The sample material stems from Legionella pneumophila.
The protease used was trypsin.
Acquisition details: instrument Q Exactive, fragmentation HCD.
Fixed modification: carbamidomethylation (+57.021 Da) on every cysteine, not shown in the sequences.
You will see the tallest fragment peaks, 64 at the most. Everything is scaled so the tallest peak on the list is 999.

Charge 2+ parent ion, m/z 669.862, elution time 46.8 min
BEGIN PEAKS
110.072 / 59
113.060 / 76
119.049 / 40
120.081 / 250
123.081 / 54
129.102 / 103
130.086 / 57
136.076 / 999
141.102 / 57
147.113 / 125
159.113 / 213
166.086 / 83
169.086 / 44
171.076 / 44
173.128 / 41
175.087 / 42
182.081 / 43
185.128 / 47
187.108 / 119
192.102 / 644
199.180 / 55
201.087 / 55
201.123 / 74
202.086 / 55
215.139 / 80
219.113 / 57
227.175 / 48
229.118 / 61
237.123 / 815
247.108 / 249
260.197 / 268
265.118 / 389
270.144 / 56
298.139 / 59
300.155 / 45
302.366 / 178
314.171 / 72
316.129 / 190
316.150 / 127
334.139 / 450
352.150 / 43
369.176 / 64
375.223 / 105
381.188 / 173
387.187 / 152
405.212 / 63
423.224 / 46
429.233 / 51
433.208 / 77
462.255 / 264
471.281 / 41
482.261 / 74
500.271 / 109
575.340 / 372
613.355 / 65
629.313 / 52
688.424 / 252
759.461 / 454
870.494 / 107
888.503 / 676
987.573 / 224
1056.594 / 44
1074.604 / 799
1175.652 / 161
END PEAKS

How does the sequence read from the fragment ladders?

The precursor appears at m/z 669.862 with charge 2+; its neutral mass is 1337.709 Da.

Reading the y ions from the C-terminus, with water plus a proton (19.018) as the start:
y1 147.113: +128.095 = K
y2 260.197: +113.084 = L/I
y3 375.223: +115.026 = D
y4 462.255: +87.032 = S
y5 575.340: +113.085 = L/I
y6 688.424: +113.084 = L/I
y7 759.461: +71.037 = A
y8 888.503: +129.042 = E
y9 987.573: +99.070 = V
y10 1074.604: +87.031 = S
y11 1175.652: +101.048 = T
Between the last y ion and the whole peptide (MH+): 163.06 = Y

b series read N-terminus first; origin at a proton (1.007):
b2 265.118: +264.111 = possibly T + Y (order not shown)
b3 352.150: +87.032 = S

Answer: the peptide is YTSVEAILSDLK, with calculated mass 1337.708 Da. The steps do not tell L from I, so the letters chosen there are not shown by the ladders.

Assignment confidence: almost certain, 99%
Peaks accounted for: y1-H2O = 129.102 | y1-NH3 = 130.086 | immonium Y = 136.076 | y1 = 147.113 | int SV-CO = 159.113 | int LS-CO = 173.128 | int AI = 185.128 | int SV = 187.108 | int IL-CO = 199.180 | int EA = 201.087 | int LS = 201.123 | int IL = 227.175 | int VE = 229.118 | a2 = 237.123 | b2-H2O = 247.108 | y2 = 260.197 | b2 = 265.118 | int SVE-H2O = 298.139 | int VEA = 300.155 | int EAI = 314.171 | int SVE = 316.150 | b3-H2O = 334.139 | b3 = 352.150 | y3 = 375.223 | int SVEA = 387.187 | int ILSD = 429.233 | b4-H2O = 433.208 | y4 = 462.255 | y5 = 575.340 | y6 = 688.424 | y7 = 759.461 | y8-H2O = 870.494 | y8 = 888.503 | y9 = 987.573 | y10-H2O = 1056.594 | y10 = 1074.604 | y11 = 1175.652